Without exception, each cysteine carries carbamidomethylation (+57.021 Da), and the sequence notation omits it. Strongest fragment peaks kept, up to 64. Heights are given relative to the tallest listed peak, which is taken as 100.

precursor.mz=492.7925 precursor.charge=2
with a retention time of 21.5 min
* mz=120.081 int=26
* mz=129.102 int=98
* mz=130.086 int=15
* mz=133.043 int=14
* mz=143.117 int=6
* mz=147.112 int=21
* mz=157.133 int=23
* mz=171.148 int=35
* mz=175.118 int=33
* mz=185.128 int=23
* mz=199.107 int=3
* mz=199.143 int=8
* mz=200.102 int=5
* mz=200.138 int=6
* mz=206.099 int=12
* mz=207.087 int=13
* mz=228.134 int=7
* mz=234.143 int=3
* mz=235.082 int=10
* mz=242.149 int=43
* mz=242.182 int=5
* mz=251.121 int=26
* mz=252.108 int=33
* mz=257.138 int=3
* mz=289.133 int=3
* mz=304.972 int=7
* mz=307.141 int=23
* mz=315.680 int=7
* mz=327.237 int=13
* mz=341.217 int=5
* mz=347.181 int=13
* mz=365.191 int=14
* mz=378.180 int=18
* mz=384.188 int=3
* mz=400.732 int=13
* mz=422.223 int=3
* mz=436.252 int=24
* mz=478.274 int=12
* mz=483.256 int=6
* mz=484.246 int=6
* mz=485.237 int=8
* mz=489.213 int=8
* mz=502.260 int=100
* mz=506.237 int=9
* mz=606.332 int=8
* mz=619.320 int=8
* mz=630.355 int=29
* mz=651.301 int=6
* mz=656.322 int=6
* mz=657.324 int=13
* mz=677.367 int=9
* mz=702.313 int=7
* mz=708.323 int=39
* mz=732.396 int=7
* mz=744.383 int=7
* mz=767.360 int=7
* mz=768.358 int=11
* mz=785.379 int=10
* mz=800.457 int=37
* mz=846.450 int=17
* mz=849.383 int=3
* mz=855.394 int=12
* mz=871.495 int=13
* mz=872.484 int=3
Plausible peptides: {"LAGLKPTER": "near certain"}
Calculated monoisotopic mass: 983.5764 Da
Precursor error: -6.0 ppm
Matched intensity: 36%
Backbone bonds with an ion: 7 of 8
Measured neutral mass: 983.570 Da
Marked peaks: 175.118 [y1], 502.260 [y4], 630.355 [y5], 315.680 [y5++], 800.457 [y7], 400.732 [y7++], 871.495 [y8], 436.252 [y8++], 185.128 [b2], 242.149 [b3], 341.217 [b7++], 484.246 [y4-H2O], 485.237 [y4-NH3], 157.133 [a2]
Further peaks fit a co-eluting peptide: HNLLQACK [z=2] - 147.112 [y1], 252.108 [b2], 307.141 [y2], 365.191 [b3], 378.180 [y3], 478.274 [b4], 506.237 [y4], 606.332 [b5], 619.320 [y5], 677.367 [b6], 846.450 [y7]

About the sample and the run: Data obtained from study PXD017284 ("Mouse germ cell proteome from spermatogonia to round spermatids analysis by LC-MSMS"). Source organism: Mus musculus. Experimental condition: material: male germ cells; fraction: fraction 4. Proteolysis: trypsin. Instrument = Q Exactive HF; fragmentation = HCD.